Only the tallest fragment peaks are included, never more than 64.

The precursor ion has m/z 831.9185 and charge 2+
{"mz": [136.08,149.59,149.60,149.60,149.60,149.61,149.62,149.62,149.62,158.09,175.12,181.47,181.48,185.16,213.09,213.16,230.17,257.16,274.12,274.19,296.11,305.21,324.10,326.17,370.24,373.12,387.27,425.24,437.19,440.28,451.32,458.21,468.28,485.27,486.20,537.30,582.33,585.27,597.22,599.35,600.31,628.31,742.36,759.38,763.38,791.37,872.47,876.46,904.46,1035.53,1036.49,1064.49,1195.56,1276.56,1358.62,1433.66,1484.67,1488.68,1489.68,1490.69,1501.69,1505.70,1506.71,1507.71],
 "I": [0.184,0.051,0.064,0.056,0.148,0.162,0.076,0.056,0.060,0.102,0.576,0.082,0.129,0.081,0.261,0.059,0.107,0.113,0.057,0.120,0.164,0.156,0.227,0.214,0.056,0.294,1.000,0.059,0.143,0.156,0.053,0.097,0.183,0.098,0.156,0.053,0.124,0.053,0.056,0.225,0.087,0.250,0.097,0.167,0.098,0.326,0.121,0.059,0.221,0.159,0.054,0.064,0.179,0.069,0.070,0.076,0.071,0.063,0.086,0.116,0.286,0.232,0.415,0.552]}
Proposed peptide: [TMTpro]-YC[Carbamidomethyl]YIC[Carbamidomethyl]PDIVR
Probability: 99%
Formula: C68[13C]7H116N16[15N]2O20S2
Calculated monoisotopic mass: 1661.8230 Da
Share of listed intensity explained: 68%
Cleavages seen: 8 of 9
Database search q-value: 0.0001
Precursor neutral mass: 1661.822 Da
Marked peaks: immonium Y at 136.08; y1-NH3 at 158.09; y1 at 175.12; int(IV-CO) at 185.16; int(PD) at 213.09; int(IV) at 213.16; y2-NH3 at 257.16; int(IC[Carbamidomethyl]) at 274.12; y2 at 274.19; int(C[Carbamidomethyl]Y-CO) at 296.11; cleaved tag at 305.21; int(C[Carbamidomethyl]Y) at 324.10; int(PDI) at 326.17; y3-NH3 at 370.24; int(C[Carbamidomethyl]PD) at 373.12; y3 at 387.27; int(PDIV) at 425.24; int(C[Carbamidomethyl]YI) at 437.19; a1 at 440.28; b1 at 468.28; y4-NH3 at 485.27; int(IC[Carbamidomethyl]PD) at 486.20; y5-NH3 at 582.33; int(C[Carbamidomethyl]YIC[Carbamidomethyl]) at 597.22; y5 at 599.35; a2 at 600.31; b2 at 628.31; y6-NH3 at 742.36; y6 at 759.38; a3 at 763.38; b3 at 791.37; y7 at 872.47; a4 at 876.46; b4 at 904.46; y8 at 1035.53; a5 at 1036.49; b5 at 1064.49; y9 at 1195.56; b7 at 1276.56

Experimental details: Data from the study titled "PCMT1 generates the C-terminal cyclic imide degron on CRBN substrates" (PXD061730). The study's record names Homo sapiens and Mus musculus. Sample details: run type: fraction series; material: hippocampus; tmt channels: wild type and Crbn knockout mice (4 each); fraction: 14. The protein sample was treated with trypsin for digestion. The peptide ions were fragmented by HCD; the mass spectrometer was Orbitrap Eclipse.